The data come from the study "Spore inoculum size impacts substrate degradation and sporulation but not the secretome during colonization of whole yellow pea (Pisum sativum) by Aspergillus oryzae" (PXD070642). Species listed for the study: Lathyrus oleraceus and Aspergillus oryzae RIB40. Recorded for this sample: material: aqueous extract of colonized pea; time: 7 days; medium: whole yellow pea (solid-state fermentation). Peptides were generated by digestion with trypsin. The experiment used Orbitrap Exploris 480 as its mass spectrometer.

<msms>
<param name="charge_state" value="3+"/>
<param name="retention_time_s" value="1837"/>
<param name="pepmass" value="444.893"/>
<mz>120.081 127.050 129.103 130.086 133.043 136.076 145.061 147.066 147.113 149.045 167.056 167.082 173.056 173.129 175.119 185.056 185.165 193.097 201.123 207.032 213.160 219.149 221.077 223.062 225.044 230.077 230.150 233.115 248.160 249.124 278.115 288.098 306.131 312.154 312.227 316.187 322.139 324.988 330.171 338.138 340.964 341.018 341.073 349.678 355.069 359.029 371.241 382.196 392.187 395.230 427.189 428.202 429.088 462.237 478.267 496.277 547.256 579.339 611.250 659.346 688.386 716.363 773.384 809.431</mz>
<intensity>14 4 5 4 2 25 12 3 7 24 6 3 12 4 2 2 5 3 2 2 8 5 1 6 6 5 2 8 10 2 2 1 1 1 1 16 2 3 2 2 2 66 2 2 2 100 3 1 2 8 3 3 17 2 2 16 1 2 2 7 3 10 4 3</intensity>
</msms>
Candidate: FVYNTEAHPVR
ID confidence: high
Next best: none
Monoisotopic mass: 1331.6622 Da
Intensity explained: 11%
Bond coverage: 5 of 10
From protein: Mannosyl-oligosaccharide alpha-1,2-mannosidase 1B (mns1B, Q2ULB2)
Residues: 497-507
Taxon: Aspergillus oryzae
Neutral mass: 1331.657 Da
What each peak is: 136.08 Imm-Y, 120.08 Imm-F, 219.15 a2, 371.24 y3, 809.43 y7, 579.34 y5, 175.12 y1, 462.24 y8 2+
Looks chimeric with: DGGYTFTK (2+, m/z 444.71): 147.11 y1, 173.06 b2, 230.08 b3, 248.16 y2, 395.23 y3, 496.28 y4, 659.35 y5, 716.36 y6, 773.38 y7